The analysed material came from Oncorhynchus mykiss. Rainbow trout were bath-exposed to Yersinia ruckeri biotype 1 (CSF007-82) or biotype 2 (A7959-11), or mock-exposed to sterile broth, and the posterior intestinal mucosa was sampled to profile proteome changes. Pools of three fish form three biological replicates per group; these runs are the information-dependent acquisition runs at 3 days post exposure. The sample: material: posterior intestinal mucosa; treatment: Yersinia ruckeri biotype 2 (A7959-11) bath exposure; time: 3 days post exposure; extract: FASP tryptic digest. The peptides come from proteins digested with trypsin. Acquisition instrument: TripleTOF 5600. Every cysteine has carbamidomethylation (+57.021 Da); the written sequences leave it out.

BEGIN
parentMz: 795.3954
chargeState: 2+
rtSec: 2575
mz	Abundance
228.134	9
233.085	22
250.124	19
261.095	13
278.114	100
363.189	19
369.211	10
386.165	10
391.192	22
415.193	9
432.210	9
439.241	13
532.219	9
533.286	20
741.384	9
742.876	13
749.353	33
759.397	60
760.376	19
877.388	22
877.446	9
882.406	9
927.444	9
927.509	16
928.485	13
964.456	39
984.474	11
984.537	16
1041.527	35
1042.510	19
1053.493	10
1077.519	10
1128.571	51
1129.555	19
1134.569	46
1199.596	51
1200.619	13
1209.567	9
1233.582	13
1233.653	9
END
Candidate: YNIASGGPAPEGITDK
ID confidence: high, 99%
Mods: none
Theoretical neutral mass: 1588.7733 Da
Matched intensity: 50%
Backbone bonds with an ion: 8 of 15
Precursor neutral mass: 1588.776 Da
Residues the ladder does not order: Y1-N2, G6-P8, P10-E11, G12-I13, T14-K16
Assigned peaks:
b2: 278.114
y7: 759.397
y12: 1128.571
y13: 1199.596
y11: 1041.527
b3: 391.192
y5: 533.286
a2: 250.124
y3: 363.189
b8: 760.376
int(NI): 228.134
y7-H2O: 741.384
b13-H2O: 1209.567